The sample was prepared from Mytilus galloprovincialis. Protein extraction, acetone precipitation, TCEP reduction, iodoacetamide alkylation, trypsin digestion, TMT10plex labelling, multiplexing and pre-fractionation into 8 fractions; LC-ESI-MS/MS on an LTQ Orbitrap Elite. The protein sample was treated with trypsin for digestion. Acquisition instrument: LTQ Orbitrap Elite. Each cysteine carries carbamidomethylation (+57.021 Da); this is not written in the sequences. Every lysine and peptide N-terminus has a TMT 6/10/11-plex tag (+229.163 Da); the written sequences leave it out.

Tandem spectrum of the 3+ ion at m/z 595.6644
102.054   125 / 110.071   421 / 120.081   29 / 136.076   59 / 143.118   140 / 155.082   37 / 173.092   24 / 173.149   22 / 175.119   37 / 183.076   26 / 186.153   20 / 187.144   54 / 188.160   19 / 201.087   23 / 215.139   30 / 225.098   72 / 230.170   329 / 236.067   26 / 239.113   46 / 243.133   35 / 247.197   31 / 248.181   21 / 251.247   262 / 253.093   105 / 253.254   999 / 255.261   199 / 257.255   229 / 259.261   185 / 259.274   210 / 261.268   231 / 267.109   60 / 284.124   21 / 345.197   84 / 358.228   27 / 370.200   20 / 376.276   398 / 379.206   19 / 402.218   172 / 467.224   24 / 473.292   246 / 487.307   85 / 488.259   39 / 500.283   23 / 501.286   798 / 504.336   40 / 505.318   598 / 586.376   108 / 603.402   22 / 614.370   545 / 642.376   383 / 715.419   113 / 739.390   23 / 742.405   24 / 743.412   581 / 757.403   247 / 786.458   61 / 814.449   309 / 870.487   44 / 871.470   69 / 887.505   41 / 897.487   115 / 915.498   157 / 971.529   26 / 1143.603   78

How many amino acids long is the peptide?
Its length is 12 residues.

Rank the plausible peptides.
DGVIEATIDHEK
Estimated confidence: confident, 99%

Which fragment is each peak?
immonium E = 102.05, immonium H = 110.07, AT-H2O internal = 155.08, AT internal = 173.09, EA-H2O internal = 183.08, TI-CO internal = 187.14, EA internal = 201.09, TI internal = 215.14, DH-CO internal = 225.10, tag ion = 230.17, HE-CO internal = 239.11, IE internal = 243.13, DH internal = 253.09, HE internal = 267.11, b1 = 345.20, y4-H2O++ = 370.20, y1 = 376.28, y4++ = 379.21, b2 = 402.22, TIDH internal = 467.22, a3 = 473.29, y2-H2O = 487.31, b3 = 501.29, y2 = 505.32, a4 = 586.38, b4 = 614.37, y3 = 642.38, a5 = 715.42, y4-H2O = 739.39, b5 = 743.41, y4 = 757.40, a6 = 786.46, b6 = 814.45, y5 = 870.49, a7 = 887.51, b7-H2O = 897.49, b7 = 915.50, y6 = 971.53, b9 = 1143.60

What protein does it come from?
26S proteasome regulatory subunit RPN3 (MGAL_10B088474, A0A8B6GHX0), residues 450 to 461.

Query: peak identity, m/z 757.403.
The peak at m/z 757.403 is the ion y4, which here means the last 4 residues (DHEK), charge 1+.

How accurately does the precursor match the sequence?
With a calculated m/z of 595.6647, the error comes to -0.4 ppm.